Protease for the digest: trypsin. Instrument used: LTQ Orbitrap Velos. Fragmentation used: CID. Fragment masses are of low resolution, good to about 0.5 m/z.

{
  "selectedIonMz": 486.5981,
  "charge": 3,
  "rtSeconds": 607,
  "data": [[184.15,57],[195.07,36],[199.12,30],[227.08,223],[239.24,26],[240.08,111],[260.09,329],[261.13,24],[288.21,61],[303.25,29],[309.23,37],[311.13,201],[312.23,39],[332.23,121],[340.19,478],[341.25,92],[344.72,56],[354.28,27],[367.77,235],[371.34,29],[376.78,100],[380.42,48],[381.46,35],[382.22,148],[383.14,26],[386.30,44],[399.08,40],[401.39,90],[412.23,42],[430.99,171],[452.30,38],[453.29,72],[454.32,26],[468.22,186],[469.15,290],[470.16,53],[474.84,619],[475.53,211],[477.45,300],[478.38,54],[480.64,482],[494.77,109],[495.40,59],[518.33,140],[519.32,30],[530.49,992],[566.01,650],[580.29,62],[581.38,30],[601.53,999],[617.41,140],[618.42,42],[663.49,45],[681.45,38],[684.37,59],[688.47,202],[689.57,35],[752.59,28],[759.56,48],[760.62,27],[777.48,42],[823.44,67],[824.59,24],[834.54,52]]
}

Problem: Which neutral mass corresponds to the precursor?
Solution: Subtract 1.00728 from the m/z and multiply the result by 3: 1456.772 Da.

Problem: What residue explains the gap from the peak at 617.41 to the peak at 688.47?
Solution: For a gap of 71.06, the match is alanine (A), with residue mass 71.04.

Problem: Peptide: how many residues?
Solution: It has 14 residues.

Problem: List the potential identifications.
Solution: QQAAAQTAAVSQKR - 0.99

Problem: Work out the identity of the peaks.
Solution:
  240.08 b2-NH3
  303.25 y2
  311.13 b3-NH3
  376.78 b8-H2O 2+
  380.42 y7 2+
  382.22 b4-NH3
  383.14 b4-NH3 isotope
  399.08 b4
  401.39 y12 3+
  430.99 y8 2+
  452.30 b5-H2O
  480.64 parent-H2O 3+
  494.77 y9 2+
  518.33 y4
  519.32 y4 isotope
  530.49 y10 2+
  566.01 y11 2+
  580.29 b6-H2O
  601.53 y12 2+
  617.41 y5
  618.42 y5 isotope
  688.47 y6
  689.57 y6 isotope
  759.56 y7
  760.62 y7 isotope

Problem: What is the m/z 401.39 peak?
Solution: Assignment for m/z 401.39: y12 3+, i.e. the last 12 residues (AAAQTAAVSQKR), charge 3+.

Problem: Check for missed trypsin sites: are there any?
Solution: 1, after K13.

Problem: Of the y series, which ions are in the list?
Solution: y2, y4, y5, y6, y7, y8, y9, y10, y11 and y12.

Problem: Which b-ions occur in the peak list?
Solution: b4.